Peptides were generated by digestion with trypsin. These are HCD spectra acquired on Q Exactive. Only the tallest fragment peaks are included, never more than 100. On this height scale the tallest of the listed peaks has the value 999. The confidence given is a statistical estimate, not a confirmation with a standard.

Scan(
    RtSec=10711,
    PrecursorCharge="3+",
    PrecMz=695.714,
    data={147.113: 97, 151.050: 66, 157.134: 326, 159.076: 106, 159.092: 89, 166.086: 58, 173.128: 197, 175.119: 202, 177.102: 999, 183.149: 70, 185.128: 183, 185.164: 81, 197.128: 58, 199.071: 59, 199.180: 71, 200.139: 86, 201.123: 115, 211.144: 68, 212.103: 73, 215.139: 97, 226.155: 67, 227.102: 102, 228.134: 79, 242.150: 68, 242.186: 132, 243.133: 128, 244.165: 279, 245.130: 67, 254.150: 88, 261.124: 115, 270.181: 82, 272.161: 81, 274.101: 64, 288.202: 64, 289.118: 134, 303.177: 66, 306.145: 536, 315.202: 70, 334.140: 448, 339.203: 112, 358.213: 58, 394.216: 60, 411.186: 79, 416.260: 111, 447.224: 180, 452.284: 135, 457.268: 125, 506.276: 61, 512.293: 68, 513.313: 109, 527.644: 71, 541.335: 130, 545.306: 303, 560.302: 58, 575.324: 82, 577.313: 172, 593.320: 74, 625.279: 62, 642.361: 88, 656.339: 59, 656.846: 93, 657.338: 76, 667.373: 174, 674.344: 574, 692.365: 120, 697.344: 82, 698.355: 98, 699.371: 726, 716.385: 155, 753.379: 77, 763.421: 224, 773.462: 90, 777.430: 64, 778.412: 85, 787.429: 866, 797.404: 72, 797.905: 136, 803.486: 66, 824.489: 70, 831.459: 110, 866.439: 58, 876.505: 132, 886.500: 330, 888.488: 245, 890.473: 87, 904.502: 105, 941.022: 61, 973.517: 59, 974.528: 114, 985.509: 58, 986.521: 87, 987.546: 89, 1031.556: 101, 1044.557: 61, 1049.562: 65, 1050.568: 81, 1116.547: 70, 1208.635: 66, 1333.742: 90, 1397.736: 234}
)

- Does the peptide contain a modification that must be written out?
  Yes. Mods: carbamidomethylation on the N-terminus and oxidation on M14.

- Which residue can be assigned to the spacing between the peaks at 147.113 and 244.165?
  Gap: 97.052 | Match: proline (P) | Residue mass: 97.053

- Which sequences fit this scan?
  [Carbamidomethyl]-FELIKPPTDVDVVM[Oxidation]IAPK
Certainty: strong, 85%
Next best: another sequence or form, very weak, 15%

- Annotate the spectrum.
  147.113: y1 | 177.102: a1 | 226.155: y2-H2O | 244.165: y2 | 306.145: a2 | 315.202: y3 | 334.140: b2 | 411.186: int. PPTD | 447.224: b3 | 560.302: b4 | 575.324: y5 | 593.320: y11-H2O++ | 625.279: int. PPTDVD | 656.846: b11++ | 667.373: y13-CH4SO++ | 699.371: y13++ | 763.421: y14++ | 773.462: y7 | 824.489: y8-CH4SO | 876.505: y16++ | 888.488: y8 | 941.022: y17++ | 987.546: y9 | 1333.742: y13-CH4SO | 1397.736: y13

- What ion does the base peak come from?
  m/z 177.102 = a1; the first residue (F), charge 1+, minus CO.

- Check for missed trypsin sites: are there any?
  No missed sites.

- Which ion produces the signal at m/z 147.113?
  At m/z 147.113 the ion is y1, which denotes the last residue (K), charge 1+.

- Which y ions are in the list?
  y1, y2, y3, y5, y7, y8, y9, y13, y14, y16 and y17.